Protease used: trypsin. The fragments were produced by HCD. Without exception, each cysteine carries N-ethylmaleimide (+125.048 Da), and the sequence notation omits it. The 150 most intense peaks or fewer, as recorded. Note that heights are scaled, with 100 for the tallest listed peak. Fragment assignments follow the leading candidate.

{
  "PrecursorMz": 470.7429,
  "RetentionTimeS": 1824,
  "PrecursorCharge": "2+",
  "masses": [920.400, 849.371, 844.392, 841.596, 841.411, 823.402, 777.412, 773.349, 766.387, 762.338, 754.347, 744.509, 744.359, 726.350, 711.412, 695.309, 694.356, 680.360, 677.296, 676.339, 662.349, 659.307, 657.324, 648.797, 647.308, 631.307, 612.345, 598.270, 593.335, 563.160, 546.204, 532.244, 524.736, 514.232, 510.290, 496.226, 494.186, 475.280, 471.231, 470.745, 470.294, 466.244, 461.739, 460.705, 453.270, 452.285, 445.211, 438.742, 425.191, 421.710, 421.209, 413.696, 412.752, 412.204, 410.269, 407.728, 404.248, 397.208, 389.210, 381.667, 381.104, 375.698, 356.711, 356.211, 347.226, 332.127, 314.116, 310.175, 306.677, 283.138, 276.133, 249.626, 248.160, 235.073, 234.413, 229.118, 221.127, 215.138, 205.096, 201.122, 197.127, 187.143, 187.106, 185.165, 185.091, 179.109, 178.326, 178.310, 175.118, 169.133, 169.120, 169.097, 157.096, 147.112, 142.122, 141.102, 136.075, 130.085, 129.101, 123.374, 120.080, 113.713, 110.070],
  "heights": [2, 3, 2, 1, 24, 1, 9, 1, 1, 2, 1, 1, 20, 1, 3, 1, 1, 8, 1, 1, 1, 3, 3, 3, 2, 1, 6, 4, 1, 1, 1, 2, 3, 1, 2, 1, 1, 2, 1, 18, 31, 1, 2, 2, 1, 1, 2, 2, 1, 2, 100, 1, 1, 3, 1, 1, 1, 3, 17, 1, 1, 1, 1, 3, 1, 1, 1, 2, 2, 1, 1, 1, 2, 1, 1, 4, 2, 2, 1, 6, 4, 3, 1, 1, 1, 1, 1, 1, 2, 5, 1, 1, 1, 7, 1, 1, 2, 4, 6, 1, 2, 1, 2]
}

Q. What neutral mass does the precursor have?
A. Computed: 939.471 Da. Method: (m/z − 1.00728) × 2.

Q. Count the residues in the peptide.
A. Its length is 8 residues.

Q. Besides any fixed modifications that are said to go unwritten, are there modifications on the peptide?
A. Yes; oxidation on M4.

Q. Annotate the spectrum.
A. 147.11 y_1+ +K; 310.18 y_2+ +Y; 397.21 y_3+ +S; 510.29 y_4+ +L; 657.32 y_5+ +M[Oxidation]; 744.36 y_6+ +S; 841.41 y_7+ +P; 421.21 y_7++; 197.13 b_2+ +VP; 631.31 b_6+; 129.10 y_1-H2O+; 130.09 y_1-NH3+; 680.36 y_6-CH4SO+; 726.35 y_6-H2O+; 777.41 y_7-CH4SO+; 823.40 y_7-H2O+; 389.21 y_7-CH4SO++; 412.20 y_7-H2O++; 169.13 a_2+; 438.74 precursor-CH4SO++; 461.74 precursor-H2O++; 470.75 precursor++; 157.10 PS-CO internal; 185.09 PS internal; 201.12 LS internal; 235.07 SM[Oxidation] internal; 314.12 PSM[Oxidation]-H2O internal; 332.13 PSM[Oxidation] internal; 445.21 PSM[Oxidation]L internal; 532.24 PSM[Oxidation]LS internal; 695.31 PSM[Oxidation]LSY internal; 136.08 Y immonium; 421.71 y_7++ iso1

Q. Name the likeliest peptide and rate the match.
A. VPSM[Oxidation]LSYK (confidence 99%)

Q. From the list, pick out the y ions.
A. y1, y2, y3, y4, y5, y6 and y7.

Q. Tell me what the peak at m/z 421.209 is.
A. m/z 421.209 is y_7++: the last 7 residues (PSMLSYK), charge 2+.

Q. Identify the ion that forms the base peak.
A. Ion y_7++ is the peak at m/z 421.209: the last 7 residues (PSMLSYK), charge 2+.